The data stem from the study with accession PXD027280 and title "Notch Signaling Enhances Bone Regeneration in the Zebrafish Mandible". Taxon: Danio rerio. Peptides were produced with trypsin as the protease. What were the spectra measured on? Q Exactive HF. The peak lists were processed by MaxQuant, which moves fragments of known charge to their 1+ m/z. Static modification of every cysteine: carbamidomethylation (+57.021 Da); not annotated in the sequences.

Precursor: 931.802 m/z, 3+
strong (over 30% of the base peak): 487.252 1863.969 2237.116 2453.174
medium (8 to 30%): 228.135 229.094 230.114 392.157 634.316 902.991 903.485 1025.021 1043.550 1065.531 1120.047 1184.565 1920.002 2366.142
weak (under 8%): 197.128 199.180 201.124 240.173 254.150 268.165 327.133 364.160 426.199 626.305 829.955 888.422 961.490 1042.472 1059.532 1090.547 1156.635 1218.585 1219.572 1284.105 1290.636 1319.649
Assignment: GGIISEGMEDFTGGIAYSLPVSSRPPR
Est. probability: 90%
Modified residues: none
Elemental formula: C122H193N33O40S
Explained intensity: 48%
Protein match: Calpain-12 isoform X1 (capn12, A0A8M2BLA7)
Protein's organism: Danio rerio
Precursor neutral mass: 2792.384 Da
Stretches of unproven order: G1-I3, F11-R27
Peak annotations:
- internal PV, 197.128
- internal IS, 201.124
- b3, 228.135
- y17²⁺, 902.991
- y17²⁺ isotope, 903.485
- y19²⁺, 1025.021
- y20²⁺, 1090.547
- y23-NH3²⁺, 1218.585
- y18, 1920.002
- y21, 2237.116
- y22, 2366.142
- y23, 2453.174